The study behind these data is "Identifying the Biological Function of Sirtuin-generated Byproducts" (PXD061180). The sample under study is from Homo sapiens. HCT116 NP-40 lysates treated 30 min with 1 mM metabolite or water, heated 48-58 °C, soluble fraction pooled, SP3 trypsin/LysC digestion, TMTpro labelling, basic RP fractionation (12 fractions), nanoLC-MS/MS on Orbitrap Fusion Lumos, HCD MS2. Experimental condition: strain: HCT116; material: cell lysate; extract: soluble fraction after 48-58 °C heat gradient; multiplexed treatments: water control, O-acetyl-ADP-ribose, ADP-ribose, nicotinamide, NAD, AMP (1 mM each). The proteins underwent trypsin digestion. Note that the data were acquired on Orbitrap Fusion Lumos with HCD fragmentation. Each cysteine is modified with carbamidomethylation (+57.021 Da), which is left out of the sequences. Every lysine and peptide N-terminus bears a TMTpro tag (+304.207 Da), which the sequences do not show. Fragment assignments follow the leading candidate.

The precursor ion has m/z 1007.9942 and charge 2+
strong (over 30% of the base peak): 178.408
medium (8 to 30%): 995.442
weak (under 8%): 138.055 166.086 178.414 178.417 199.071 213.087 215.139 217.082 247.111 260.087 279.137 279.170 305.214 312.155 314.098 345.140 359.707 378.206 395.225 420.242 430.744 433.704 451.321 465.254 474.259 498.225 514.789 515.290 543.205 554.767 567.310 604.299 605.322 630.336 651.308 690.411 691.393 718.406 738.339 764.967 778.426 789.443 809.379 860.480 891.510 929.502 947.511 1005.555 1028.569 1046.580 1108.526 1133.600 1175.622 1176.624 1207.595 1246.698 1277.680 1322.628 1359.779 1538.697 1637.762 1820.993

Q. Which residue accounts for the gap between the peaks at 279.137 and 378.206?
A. Gap: 99.069 | Match: valine (V) | Residue mass: 99.068

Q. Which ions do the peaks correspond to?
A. 279.137 y2; 378.206 y3; 420.242 b1; 651.308 b3; 738.339 b4; 809.379 b5; 995.442 b7; 1108.526 b8; 1207.595 b9; 1322.628 b10; 1538.697 b12; 1637.762 b13; 215.139 y2-CH4SO; 305.214 tag ion

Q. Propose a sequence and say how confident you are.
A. DCASAGELVDSEVVM(+15.99)L (confidence 0.90)